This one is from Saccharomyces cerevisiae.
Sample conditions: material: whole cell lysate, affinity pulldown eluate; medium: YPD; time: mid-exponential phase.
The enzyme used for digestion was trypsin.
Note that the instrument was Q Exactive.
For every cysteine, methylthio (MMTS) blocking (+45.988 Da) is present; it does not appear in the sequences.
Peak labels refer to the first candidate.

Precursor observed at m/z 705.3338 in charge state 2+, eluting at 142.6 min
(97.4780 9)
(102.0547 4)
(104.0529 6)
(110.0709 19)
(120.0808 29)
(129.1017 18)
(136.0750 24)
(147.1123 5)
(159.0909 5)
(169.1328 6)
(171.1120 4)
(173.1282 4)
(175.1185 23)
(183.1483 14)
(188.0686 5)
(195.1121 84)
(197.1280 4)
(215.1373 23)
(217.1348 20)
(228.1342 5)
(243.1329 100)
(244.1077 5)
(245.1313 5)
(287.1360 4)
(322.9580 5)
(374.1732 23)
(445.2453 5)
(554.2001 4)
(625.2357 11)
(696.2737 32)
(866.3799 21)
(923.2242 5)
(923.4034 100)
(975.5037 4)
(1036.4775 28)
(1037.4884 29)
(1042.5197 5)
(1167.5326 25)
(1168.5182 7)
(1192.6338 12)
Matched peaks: 175.1185 is y1 +R | 554.2001 is y4 +CTE | 625.2357 is y5 +A | 696.2737 is y6 +A | 866.3799 is y8 +GL | 923.4034 is y9 +G | 1036.4775 is y10 +L | 1167.5326 is y11 +M | 243.1329 is b2 +LE | 374.1732 is b3 +M | 287.1360 is y2-NH3 | 215.1373 is a2 | 171.1120 is int(LG) | 217.1348 is int(ML-CO) | 228.1342 is int(LGG) | 245.1313 is int(ML) | 102.0547 is imm E | 104.0529 is imm M | 1037.4884 is y10 iso1
Possible identities:
- LEMLGGLAACTER (confidence 0.99)
Molecular formula: C57H100N16O19S3; Calculated monoisotopic mass: 1408.6513 Da; Cleavages seen: 8 of 12; Source protein: Cytosolic neutral trehalase (NTH1, P32356); Location: 598-610; Species: Saccharomyces cerevisiae; Neutral mass: 1408.653 Da